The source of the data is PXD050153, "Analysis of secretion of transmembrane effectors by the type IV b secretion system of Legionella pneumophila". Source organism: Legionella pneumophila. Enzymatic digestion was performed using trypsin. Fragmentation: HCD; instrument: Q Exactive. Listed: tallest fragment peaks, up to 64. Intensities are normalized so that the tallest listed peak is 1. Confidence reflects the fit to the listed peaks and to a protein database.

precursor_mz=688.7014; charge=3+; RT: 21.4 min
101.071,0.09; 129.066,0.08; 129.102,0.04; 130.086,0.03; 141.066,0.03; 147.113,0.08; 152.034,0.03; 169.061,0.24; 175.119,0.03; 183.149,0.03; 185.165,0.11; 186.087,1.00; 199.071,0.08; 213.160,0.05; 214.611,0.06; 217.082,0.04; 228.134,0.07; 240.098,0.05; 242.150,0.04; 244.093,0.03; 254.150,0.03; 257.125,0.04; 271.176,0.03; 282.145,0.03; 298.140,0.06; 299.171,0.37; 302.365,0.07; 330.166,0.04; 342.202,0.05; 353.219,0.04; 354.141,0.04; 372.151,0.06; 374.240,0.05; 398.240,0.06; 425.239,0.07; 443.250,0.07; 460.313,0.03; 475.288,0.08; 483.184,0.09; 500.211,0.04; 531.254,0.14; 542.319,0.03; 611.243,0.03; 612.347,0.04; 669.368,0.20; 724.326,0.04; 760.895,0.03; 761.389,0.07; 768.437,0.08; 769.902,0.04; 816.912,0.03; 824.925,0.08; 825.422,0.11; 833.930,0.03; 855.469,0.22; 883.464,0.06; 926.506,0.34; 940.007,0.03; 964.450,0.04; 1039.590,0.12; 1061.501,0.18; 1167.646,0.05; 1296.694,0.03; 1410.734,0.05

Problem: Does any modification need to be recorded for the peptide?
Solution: No, none to report.

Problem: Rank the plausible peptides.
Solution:
1. GQIVQQNEQIASVGHTGGIK, confident, 99%

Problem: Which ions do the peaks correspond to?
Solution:
* 101.071 = imm Q
* 129.102 = y1-H2O
* 130.086 = y1-NH3
* 147.113 = y1
* 169.061 = b2-NH3
* 185.165 = int. IV-CO
* 186.087 = b2
* 213.160 = int. IV
* 228.134 = int. VQ
* 242.150 = int. QI
* 244.093 = int. NE
* 257.125 = int. QQ
* 271.176 = a3
* 282.145 = b3-NH3
* 299.171 = b3
* 354.141 = int. QNE-H2O
* 372.151 = int. QNE
* 374.240 = y4
* 398.240 = b4
* 475.288 = y5
* 500.211 = int. QQNE
* 612.347 = y6
* 669.368 = y7
* 760.895 = y15-H2O^2+
* 761.389 = y15-NH3^2+
* 768.437 = y8
* 769.902 = y15^2+
* 824.925 = y16-H2O^2+
* 825.422 = y16-NH3^2+
* 833.930 = y16^2+
* 855.469 = y9
* 883.464 = y17^2+
* 926.506 = y10
* 940.007 = y18^2+
* 1039.590 = y11
* 1167.646 = y12
* 1296.694 = y13
* 1410.734 = y14

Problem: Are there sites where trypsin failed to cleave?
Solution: The peptide contains none.

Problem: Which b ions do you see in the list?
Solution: b2, b3 and b4.

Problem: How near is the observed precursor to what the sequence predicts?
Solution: The error is +3.1 ppm relative to the theoretical m/z of 688.6993.

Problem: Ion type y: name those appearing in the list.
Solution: y1, y4, y5, y6, y7, y8, y9, y10, y11, y12, y13, y14, y15, y16, y17 and y18.